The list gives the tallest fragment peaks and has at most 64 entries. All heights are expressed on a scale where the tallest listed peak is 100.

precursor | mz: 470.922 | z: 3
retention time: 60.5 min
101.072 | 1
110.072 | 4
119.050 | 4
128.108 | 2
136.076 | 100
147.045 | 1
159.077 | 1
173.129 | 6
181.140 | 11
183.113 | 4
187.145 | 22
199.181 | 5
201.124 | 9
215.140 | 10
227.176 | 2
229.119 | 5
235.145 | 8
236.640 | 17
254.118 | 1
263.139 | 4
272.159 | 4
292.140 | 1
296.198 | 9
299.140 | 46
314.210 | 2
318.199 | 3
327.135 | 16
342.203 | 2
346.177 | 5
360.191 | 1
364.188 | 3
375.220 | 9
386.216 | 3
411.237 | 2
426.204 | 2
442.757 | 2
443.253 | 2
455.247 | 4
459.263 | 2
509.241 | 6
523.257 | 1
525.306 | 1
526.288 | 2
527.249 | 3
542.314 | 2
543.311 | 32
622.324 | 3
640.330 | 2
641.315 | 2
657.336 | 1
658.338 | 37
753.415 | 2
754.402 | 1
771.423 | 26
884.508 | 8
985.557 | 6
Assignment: YYVTIIDAPGHR(+6.02)
Probability correct: 0.99
PTMs: a heavy SILAC label on R12; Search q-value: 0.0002; Measured neutral mass: 1409.744 Da
What each peak is:
* 110.072 = imm H
* 136.076 = imm Y
* 173.129 = internal VT-CO
* 181.140 = y1
* 183.113 = internal VT-H2O
* 187.145 = internal TI-CO
* 199.181 = internal II-CO
* 201.124 = internal VT
* 215.140 = internal TI
* 227.176 = internal II
* 229.119 = internal ID
* 235.145 = internal YV-CO
* 236.640 = y4²⁺
* 263.139 = internal YV
* 272.159 = y5²⁺
* 292.140 = internal PGH
* 296.198 = internal VTI-H2O
* 299.140 = a2
* 314.210 = internal VTI
* 318.199 = y2
* 327.135 = b2
* 342.203 = internal IID
* 346.177 = internal YVT-H2O
* 364.188 = internal YVT
* 375.220 = y3
* 386.216 = y7²⁺
* 426.204 = b3
* 442.757 = y8²⁺
* 443.253 = internal TIID
* 455.247 = y4-NH3
* 509.241 = b4-H2O
* 526.288 = y5-NH3
* 527.249 = b4
* 543.311 = y5
* 622.324 = b5-H2O
* 640.330 = b5
* 641.315 = y6-NH3
* 658.338 = y6
* 753.415 = b6
* 754.402 = y7-NH3
* 771.423 = y7
* 884.508 = y8
* 985.557 = y9

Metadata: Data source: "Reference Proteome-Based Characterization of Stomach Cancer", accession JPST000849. The sample comes from Homo sapiens. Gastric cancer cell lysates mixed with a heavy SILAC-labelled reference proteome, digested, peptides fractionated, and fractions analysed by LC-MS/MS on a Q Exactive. Protease used: trypsin. Mass spectrometer Q Exactive, fragmentation HCD.